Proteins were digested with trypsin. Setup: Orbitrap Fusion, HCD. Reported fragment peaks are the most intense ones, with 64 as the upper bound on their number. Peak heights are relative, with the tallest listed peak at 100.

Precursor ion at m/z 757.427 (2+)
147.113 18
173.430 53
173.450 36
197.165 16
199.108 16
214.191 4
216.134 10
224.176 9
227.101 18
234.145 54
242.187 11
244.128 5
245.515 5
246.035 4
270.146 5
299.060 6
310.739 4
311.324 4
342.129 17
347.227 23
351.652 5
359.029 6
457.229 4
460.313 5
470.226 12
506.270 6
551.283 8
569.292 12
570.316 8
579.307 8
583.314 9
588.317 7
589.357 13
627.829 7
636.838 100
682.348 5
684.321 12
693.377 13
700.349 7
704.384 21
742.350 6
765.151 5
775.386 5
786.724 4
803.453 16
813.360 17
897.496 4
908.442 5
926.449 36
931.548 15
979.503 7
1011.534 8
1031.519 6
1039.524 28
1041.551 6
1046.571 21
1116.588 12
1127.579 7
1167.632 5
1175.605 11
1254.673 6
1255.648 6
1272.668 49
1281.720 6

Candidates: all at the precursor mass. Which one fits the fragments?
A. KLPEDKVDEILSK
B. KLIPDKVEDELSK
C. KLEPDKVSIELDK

A
Matched b and y fragment ions: 17 for A, 8 for B and 12 for C.

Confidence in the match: 99%
Peak annotations: 147.11 = y1, 199.11 = int PE-CO, 214.19 = a2, 216.13 = y2-H2O, 224.18 = b2-H2O, 227.10 = int PE, 234.15 = y2, 242.19 = b2, 244.13 = int DK, 342.13 = int PED, 347.23 = y3, 457.23 = int VDEI, 460.31 = y4, 470.23 = int PEDK, 569.29 = int PEDKV, 579.31 = y10-H2O^2, 583.31 = b5, 588.32 = y10^2, 589.36 = y5, 627.83 = y11-H2O^2, 636.84 = y11^2, 684.32 = int PEDKVD, 693.38 = y12^2, 704.38 = y6, 803.45 = y7, 931.55 = y8, 1046.57 = y9, 1167.63 = b10, 1175.61 = y10, 1254.67 = y11-H2O, 1255.65 = y11-NH3, 1272.67 = y11